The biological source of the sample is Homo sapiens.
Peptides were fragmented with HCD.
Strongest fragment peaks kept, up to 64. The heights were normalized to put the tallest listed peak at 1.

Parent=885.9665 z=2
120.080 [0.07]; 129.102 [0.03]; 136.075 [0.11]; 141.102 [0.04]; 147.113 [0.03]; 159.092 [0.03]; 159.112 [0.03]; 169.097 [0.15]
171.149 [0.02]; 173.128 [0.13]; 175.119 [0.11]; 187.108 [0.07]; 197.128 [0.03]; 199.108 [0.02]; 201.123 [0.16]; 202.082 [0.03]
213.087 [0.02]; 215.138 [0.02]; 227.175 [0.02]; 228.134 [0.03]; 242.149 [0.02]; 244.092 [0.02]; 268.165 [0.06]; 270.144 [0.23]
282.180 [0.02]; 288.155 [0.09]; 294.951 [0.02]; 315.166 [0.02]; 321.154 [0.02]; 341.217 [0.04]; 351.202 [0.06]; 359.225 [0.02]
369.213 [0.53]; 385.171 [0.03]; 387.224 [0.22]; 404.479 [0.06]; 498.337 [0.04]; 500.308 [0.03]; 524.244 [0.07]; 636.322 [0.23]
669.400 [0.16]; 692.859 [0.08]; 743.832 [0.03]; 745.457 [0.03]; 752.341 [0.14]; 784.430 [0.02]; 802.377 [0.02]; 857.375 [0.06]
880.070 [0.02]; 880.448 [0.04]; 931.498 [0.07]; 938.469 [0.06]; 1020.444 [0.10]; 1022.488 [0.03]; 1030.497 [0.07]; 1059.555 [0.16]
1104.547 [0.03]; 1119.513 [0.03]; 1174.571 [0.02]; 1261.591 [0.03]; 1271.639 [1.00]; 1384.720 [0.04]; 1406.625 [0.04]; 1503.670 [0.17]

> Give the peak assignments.
imm. F = 120.080 | int(SV-CO) = 159.112 | int(SV-H2O) = 169.097 | a2 = 173.128 | y1 = 175.119 | int(SV) = 187.108 | b2 = 201.123 | int(PD) = 213.087 | int(LL) = 227.175 | int(DGA) = 244.092 | b3-H2O = 270.144 | b3 = 288.155 | b4-H2O = 369.213 | b4 = 387.224 | y4 = 498.337 | b5 = 500.308 | y12²⁺ = 636.322 | y6 = 669.400 | y13²⁺ = 692.859 | y7 = 784.430 | y8 = 931.498 | y10 = 1059.555 | y11 = 1174.571 | y12 = 1271.639 | y13 = 1384.720

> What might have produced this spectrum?
SISVIPDGAFDGNPLLR [very high, 99%]

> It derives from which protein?
Leucine-rich repeat-containing G-protein coupled receptor 4 (LGR4, Q9BXB1), residues 259 to 275.

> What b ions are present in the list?
b2, b3, b4 and b5.

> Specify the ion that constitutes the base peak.
It is y12 at m/z 1271.639: the last 12 residues (PDGAFDGNPLLR), charge 1+.

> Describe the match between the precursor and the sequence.
Calculated m/z 885.9729 implies an error of -7.2 ppm.